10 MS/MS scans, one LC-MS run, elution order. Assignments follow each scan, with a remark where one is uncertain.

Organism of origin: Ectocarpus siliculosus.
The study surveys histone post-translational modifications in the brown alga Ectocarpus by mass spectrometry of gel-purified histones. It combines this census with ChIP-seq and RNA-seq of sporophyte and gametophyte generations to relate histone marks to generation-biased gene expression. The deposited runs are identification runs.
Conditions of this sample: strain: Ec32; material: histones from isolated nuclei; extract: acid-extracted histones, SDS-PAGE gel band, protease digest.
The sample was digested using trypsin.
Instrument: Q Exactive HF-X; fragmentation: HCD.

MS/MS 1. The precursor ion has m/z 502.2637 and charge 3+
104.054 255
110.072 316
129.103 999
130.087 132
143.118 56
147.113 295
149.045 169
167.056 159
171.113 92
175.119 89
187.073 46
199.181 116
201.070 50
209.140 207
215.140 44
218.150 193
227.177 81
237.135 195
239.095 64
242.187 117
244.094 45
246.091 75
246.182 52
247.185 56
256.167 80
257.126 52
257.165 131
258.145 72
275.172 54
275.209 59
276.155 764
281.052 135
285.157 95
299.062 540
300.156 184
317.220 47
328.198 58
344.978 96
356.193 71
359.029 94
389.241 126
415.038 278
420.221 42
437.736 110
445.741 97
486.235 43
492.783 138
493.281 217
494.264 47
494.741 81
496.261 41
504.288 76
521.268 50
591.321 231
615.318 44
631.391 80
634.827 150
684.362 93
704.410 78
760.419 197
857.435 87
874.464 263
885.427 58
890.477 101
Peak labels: 147.11 is y1 +K | 276.16 is y2 +E | 634.83 is y11(2+) | 684.36 is y12(2+) +V | 237.14 is b2 +HV | 615.32 is b11(2+) | 129.10 is y1-18 | 130.09 is y1-17 | 258.15 is y2-18 | 209.14 is a2 | 496.26 is p-18(3+) | 300.16 is internal EAV | 110.07 is H immonium
Likeliest peptide: HVVEEAVK[+14.0157]GEHEK (15%); or HVVEEAVKGE[+14.0157]HEK (10%); or HVVE[+14.0157]EAVKGEHEK (5%); or HVVEE[+14.0157]AVKGEHEK (5%)
Measured neutral mass: 1503.769 Da

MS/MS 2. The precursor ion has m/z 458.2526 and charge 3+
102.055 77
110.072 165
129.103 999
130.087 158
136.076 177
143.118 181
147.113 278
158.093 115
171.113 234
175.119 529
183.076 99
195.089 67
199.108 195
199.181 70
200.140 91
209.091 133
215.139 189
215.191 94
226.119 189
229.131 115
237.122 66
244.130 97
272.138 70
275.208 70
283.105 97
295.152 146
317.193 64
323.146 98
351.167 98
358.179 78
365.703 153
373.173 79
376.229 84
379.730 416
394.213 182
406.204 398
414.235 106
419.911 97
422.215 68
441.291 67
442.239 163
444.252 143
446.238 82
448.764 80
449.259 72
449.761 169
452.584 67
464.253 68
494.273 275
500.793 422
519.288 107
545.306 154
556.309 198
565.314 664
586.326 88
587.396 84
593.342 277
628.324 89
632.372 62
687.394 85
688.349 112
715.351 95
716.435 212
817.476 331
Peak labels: 175.12 is y1 +R | 317.19 is y3 +AA | 446.24 is y4 +E | 545.31 is y5 +V | 379.73 is y7(2+) +AK[+14.0157] | 444.25 is y8(2+) +E | 500.79 is y9(2+) +I | 565.31 is y10(2+) +E | 419.91 is y11(3+) +K | 244.13 is b2 +DK | 373.17 is b3 +E | 158.09 is y1-17 | 229.13 is y2-17 | 556.31 is y10-18(2+) | 226.12 is b2-18 | 102.06 is E immonium
Likeliest peptide: DKEIEAK[+14.0157]VEAAR (80%); or DKEIE[+14.0157]AKVEAAR (5%)
Measured neutral mass: 1371.736 Da

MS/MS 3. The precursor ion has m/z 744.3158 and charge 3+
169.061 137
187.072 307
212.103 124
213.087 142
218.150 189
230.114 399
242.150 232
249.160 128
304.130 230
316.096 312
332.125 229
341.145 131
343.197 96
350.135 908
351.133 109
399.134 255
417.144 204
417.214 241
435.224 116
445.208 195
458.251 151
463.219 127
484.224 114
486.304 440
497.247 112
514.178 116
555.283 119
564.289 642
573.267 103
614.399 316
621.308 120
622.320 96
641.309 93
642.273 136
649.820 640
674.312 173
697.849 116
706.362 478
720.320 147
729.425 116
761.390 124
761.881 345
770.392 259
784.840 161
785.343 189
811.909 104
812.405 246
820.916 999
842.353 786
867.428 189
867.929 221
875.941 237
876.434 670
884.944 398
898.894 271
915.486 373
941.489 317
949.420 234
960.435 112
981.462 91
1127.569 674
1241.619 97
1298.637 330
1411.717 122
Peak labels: 218.15 is y2 +AK | 720.32 is y12(2+) | 784.84 is y13(2+) +E | 842.35 is y14(2+) +D | 898.89 is y15(2+) +I | 949.42 is y16(2+) +T | 187.07 is b2 +EG | 343.20 is y3-18 | 169.06 is b2-18 | 316.10 is b3-18 | 417.14 is b4-18 | 785.34 is y13(2+) iso1
Likeliest peptide: EGM[+15.9949]TIDESDEDNKNFEE[+14.0157]AK (25%); or EGM[+15.9949]TIDESDEDNK[+14.0157]NFEEAK (5%)
Measured neutral mass: 2229.926 Da

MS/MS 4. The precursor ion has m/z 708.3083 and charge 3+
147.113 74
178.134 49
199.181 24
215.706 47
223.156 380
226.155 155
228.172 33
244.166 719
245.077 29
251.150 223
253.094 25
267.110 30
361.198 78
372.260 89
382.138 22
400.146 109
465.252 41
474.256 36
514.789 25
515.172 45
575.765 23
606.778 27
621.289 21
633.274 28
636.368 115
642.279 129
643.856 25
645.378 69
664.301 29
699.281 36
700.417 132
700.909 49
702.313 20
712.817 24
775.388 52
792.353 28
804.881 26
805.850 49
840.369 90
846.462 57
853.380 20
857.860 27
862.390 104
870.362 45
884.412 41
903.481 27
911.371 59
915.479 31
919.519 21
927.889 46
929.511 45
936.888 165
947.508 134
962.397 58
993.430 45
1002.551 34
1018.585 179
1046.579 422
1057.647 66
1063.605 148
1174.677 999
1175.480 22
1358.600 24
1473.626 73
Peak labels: 400.15 is y3 +HED | 515.17 is y4 +D | 911.37 is y8 | 642.28 is y11(2+) +TRD | 857.86 is y16(2+) | 936.89 is y18(2+) +GT | 993.43 is y19(2+) +I | 251.15 is b2 +HI | 840.37 is b9 | 606.78 is b12(2+) +TRD | 712.82 is b14(2+) +PD | 804.88 is b16(2+) +AL | 862.39 is b17(2+) +D | 245.08 is y2-18 | 382.14 is y3-18 | 633.27 is y11-18(2+) | 927.89 is y18-18(2+) | 853.38 is b17-18(2+) | 223.16 is a2 | 702.31 is p-18(3+)
Likeliest peptide: HIGTGGMADTRDPDALDHED (90%)
Modifications: none
Molecular formula: C85H131N27O35S
Explained intensity: 27%
Measured neutral mass: 2121.903 Da

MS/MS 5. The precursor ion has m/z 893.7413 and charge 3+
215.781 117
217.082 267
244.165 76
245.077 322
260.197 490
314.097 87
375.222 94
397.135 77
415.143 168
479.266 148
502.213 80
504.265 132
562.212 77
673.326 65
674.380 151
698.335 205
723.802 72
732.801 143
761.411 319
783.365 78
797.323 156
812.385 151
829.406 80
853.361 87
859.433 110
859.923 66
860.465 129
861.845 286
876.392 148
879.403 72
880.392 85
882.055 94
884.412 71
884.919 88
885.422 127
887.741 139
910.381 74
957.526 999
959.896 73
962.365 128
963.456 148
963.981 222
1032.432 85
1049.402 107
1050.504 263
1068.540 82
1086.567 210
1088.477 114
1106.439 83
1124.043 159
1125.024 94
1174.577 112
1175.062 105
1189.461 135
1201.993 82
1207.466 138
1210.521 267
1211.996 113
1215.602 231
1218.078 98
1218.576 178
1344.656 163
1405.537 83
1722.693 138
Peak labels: 260.20 is y2 +IK | 375.22 is y3 +D | 504.27 is y4 +E | 674.38 is y6 +GL | 761.41 is y7 +S | 860.47 is y8 +V | 957.53 is y9 +P | 479.27 is y9(2+) | 1086.57 is y10 +E | 1215.60 is y11 +E | 1344.66 is y12 +E | 859.43 is y16(2+) | 1050.50 is y19(2+) +C[+71.0371]HA | 1124.04 is y20(2+) +F | 1174.58 is y21(2+) +T | 1218.08 is y22(2+) +S | 812.39 is y22(3+) | 245.08 is b2 +DE | 962.37 is b8 | 1049.40 is b9 +S | 1106.44 is b10 +G | 1207.47 is b11 +T | 732.80 is b13(2+) +KE | 797.32 is b14(2+) +E | 1722.69 is b15 +E | 861.85 is b15(2+) | 910.38 is b16(2+) +P | 959.90 is b17(2+) +V | 1088.48 is b20(2+) +SGL | 1210.52 is b22(2+) +ED | 1068.54 is y10-18 | 314.10 is b3-18 | 415.14 is b4-18 | 562.21 is b5-18 | 1189.46 is b11-18 | 723.80 is b13-18(2+) | 1201.99 is b22-17(2+) | 217.08 is a2 | 887.74 is p-18(3+) | 1218.58 is y22(2+) iso1
Likeliest peptide: DESTFC[+71.0371]HASGTKEEEPVSGLEDIK (70%)
Measured neutral mass: 2678.202 Da

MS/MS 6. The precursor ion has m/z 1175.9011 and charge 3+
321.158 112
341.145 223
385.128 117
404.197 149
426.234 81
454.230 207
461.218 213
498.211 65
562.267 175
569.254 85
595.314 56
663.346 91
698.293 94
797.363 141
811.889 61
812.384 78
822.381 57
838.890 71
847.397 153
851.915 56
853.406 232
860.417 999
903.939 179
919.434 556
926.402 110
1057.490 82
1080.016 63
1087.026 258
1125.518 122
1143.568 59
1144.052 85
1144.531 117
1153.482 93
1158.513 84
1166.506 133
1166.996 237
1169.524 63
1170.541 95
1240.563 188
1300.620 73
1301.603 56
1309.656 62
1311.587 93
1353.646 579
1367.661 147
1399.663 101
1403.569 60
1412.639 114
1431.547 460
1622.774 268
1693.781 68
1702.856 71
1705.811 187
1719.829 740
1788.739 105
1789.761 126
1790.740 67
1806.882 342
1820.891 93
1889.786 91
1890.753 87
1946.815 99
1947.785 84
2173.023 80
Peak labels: 321.16 is y2 +C[+71.0371]K | 663.35 is y5 +KDV | 1125.52 is y9 | 1311.59 is y11 +AD | 1412.64 is y12 +T | 1622.77 is y14 +PL | 811.89 is y14(2+) | 1719.83 is y15 +P | 860.42 is y15(2+) | 1087.03 is y19(2+) | 385.13 is b3 +SHC[+57.0215] | 498.21 is b4 +I | 569.25 is b5 +A | 698.29 is b6 +E | 797.36 is b7 +V | 926.40 is b8 +E | 1169.52 is b10 +KD | 1240.56 is b11 +A | 1353.65 is b12 +I | 1693.78 is b15 +PEN | 847.40 is b15(2+) | 1806.88 is b16 +L | 903.94 is b16(2+) | 1143.57 is b21(2+) | 838.89 is b15-17(2+) | 341.15 is internal PEN | 454.23 is internal IPEN | 812.38 is y14(2+) iso1
Likeliest peptide: SHC[+57.0215]IAEVEKDAIPENLPPLTADFAEDKDVC[+71.0371]K (75%)
Measured neutral mass: 3524.681 Da

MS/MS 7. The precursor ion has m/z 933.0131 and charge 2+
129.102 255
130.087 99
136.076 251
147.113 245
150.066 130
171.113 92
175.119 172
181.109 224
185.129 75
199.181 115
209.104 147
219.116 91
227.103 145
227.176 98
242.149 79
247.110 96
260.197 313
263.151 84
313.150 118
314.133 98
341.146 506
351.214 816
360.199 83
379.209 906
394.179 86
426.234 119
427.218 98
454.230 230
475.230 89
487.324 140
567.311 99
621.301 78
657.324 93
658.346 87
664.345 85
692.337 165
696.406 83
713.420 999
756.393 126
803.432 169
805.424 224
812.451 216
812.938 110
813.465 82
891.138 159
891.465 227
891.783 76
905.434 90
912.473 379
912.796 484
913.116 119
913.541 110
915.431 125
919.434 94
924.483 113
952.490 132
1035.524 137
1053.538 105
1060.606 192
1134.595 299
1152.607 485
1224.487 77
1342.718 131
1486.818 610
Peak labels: 147.11 is y1 +K | 260.20 is y2 +L | 487.32 is y4 +NI | 713.42 is y6 +PE | 913.54 is y8 +TV | 1060.61 is y9 +F | 1486.82 is y13 | 171.11 is b2 +GI | 242.15 is b3 +A | 379.21 is b4 +H | 621.30 is b6 +P[+15.9949]E | 692.34 is b7 +A | 805.42 is b8 +I | 952.49 is b9 +F | 1053.54 is b10 +T | 1152.61 is b11 +V | 129.10 is y1-18 | 130.09 is y1-17 | 1035.52 is b10-18 | 1134.60 is b11-18 | 351.21 is a4 | 664.35 is a7 | 181.11 is internal AH-28 | 185.13 is internal IA | 199.18 is internal IL-28 | 209.10 is internal AH | 227.10 is internal PE | 227.18 is internal IL | 314.13 is internal P[+15.9949]EA | 341.15 is internal PEN | 427.22 is internal P[+15.9949]EAI | 454.23 is internal PENI | 567.31 is internal PENIL
Likeliest peptide: GIAHP[+15.9949]EAIFTVPENILK (75%)
Measured neutral mass: 1864.012 Da

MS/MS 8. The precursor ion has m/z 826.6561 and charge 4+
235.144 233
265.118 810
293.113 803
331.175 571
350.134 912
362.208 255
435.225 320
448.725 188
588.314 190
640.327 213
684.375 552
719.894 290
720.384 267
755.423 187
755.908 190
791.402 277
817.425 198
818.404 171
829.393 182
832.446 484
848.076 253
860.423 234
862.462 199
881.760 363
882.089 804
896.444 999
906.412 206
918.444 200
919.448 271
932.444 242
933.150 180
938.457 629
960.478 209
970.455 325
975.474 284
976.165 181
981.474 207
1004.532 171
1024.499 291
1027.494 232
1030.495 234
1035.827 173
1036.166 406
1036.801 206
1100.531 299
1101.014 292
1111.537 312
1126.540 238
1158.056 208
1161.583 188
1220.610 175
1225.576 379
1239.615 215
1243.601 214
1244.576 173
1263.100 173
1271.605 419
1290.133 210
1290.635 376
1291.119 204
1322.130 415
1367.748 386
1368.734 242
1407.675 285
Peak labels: 896.44 is y6 | 448.73 is y6(2+) | 1024.50 is y7 +Q | 1111.54 is y8 +S | 1225.58 is y9 +N | 906.41 is y14(2+) | 970.46 is y15(2+) +K | 1100.53 is y17(2+) +FL | 1158.06 is y18(2+) +D | 1271.61 is y21(2+) +GGL | 848.08 is y21(3+) | 1322.13 is y22(2+) +T | 881.76 is y22(3+) | 919.45 is y23(3+) +L | 938.46 is y24(3+) +G | 981.47 is y25(3+) +E | 1035.83 is y26(3+) +Y | 362.21 is b3 +VVY | 1263.10 is y21-17(2+) | 350.13 is internal YEG | 882.09 is y22(3+) iso1 | 1036.17 is y26(3+) iso1
Likeliest peptide: VVYEGLTGGLDFLKDDENINSQPFMRW[+31.9898]K (50%); or VVYEGLTGGLDFLKDDENINSQPFM[+31.9898]RWK (40%)
Measured neutral mass: 3302.595 Da

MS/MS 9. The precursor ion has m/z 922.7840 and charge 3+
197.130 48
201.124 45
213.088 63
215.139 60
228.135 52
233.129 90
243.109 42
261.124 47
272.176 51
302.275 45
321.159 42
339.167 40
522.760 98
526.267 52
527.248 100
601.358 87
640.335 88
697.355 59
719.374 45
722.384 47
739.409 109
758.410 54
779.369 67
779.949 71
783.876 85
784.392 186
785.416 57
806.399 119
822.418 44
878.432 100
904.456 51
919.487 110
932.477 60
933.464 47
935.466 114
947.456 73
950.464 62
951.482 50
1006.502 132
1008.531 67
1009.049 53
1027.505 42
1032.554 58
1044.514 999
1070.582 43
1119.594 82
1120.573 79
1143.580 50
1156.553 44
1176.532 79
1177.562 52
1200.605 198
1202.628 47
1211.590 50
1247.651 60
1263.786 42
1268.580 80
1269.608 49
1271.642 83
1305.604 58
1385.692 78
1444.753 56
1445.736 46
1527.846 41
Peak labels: 697.36 is y5 | 784.39 is y6 +S | 947.46 is y7 +Y | 1044.51 is y8 +P | 522.76 is y8(2+) | 1143.58 is y9 +V | 1200.61 is y10 +G | 1271.64 is y11 +A | 1385.69 is y12 +N | 1120.57 is y20(2+) | 527.25 is b5 | 640.34 is b6 +L | 739.41 is b7 +V | 1268.58 is b12 | 1027.51 is y8-17 | 722.38 is b7-17 | 950.46 is b9-17 | 197.13 is internal VP | 228.14 is internal LN | 233.13 is internal PY-28 | 243.11 is internal NAG | 261.12 is internal PY
Likeliest peptide: SPQN[+0.9840]VLVNNEDGLNAGVPYSFFLDR (60%); or SPQ[+0.9840]NVLVNNEDGLNAGVPYSFFLDR (30%)
Measured neutral mass: 2765.330 Da

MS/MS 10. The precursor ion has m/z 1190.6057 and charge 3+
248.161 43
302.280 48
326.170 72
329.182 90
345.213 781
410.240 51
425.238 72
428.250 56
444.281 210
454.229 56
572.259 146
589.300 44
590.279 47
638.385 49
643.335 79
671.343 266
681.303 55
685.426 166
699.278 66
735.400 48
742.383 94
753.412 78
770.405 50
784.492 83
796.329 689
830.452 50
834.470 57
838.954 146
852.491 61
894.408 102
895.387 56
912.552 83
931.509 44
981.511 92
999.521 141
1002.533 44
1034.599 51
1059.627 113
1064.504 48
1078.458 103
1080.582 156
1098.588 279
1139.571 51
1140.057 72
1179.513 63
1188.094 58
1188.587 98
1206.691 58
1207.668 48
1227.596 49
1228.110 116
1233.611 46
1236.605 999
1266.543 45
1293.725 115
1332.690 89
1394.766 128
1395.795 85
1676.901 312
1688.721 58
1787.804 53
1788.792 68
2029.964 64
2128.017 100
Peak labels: 248.16 is y2 +TK | 345.21 is y3 +P | 444.28 is y4 +V | 685.43 is y6 +LQ | 784.49 is y7 +V | 912.55 is y8 +Q | 1059.63 is y9 +F | 1206.69 is y10 +F | 1293.73 is y11 +S | 1394.77 is y12 +T | 1676.90 is y15 +PGQ | 838.95 is y15(2+) | 1139.57 is y21(2+) | 1188.09 is y22(2+) +P | 1236.61 is y23(2+) +P | 428.25 is b5 | 638.39 is b7 +PI | 753.41 is b8 +D | 852.49 is b9 +V | 999.52 is b10 +M[+15.9949] | 1098.59 is b11 +V | 830.45 is y15-17(2+) | 1227.60 is y23-18(2+) | 1228.11 is y23-17(2+) | 410.24 is b5-18 | 735.40 is b8-18 | 834.47 is b9-18 | 981.51 is b10-18 | 1080.58 is b11-18 | 2029.96 is b21-18 | 326.17 is internal PID | 329.18 is internal GSIA | 425.24 is internal PIDV | 671.34 is internal PIDVM[+15.9949]V | 1188.59 is y22(2+) iso1
Likeliest peptide: VGSIAPIDVM[+15.9949]VPPGPTGC[+71.0371]DPGQTSFFQVLQVPTK (70%)
Measured neutral mass: 3568.795 Da